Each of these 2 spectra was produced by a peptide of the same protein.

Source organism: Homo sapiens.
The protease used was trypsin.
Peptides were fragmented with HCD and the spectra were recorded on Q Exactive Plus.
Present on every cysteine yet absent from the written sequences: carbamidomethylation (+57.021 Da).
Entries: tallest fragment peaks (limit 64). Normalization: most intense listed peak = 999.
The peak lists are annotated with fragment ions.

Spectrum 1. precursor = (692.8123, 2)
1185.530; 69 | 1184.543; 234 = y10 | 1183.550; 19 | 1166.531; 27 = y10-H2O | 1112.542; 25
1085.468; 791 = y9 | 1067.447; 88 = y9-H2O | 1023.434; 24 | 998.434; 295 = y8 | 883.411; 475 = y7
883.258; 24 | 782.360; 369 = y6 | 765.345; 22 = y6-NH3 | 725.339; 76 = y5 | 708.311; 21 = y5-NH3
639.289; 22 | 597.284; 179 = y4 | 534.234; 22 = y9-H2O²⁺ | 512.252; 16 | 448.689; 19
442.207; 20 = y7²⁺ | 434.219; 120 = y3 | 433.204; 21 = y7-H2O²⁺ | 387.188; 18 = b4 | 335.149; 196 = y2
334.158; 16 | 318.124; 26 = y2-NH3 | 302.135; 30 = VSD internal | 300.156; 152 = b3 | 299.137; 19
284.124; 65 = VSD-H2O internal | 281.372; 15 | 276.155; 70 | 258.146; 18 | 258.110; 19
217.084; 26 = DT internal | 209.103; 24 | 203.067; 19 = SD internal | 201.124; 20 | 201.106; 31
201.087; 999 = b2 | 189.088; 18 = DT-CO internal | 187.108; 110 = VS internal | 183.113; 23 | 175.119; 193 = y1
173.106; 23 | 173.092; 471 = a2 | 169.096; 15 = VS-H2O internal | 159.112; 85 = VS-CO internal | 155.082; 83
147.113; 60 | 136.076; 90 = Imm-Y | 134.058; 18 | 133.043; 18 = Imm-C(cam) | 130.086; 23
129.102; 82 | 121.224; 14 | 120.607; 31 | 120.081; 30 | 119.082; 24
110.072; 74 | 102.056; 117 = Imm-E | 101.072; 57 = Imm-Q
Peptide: AEVSDTGQYVCR (0.99)

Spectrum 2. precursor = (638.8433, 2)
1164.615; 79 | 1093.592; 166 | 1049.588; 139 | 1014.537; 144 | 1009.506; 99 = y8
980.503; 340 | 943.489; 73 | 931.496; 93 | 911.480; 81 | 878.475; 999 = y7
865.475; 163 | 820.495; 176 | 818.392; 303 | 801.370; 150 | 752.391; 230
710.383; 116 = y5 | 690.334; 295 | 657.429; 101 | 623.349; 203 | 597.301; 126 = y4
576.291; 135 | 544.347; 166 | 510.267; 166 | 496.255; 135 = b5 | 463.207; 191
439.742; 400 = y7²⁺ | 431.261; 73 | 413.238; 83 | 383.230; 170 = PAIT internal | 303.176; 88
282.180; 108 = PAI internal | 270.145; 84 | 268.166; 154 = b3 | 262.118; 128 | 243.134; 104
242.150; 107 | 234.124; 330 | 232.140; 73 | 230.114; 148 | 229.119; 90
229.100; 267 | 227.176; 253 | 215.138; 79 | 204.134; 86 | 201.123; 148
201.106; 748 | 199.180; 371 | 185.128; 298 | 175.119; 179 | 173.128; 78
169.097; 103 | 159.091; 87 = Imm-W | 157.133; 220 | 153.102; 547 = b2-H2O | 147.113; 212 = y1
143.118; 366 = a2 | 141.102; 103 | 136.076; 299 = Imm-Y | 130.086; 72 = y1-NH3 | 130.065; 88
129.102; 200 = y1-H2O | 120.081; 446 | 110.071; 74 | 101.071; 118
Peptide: GLPMPAITWYK (0.99)

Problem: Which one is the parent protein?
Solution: Hemicentin-1 (HMCN1, Q96RW7).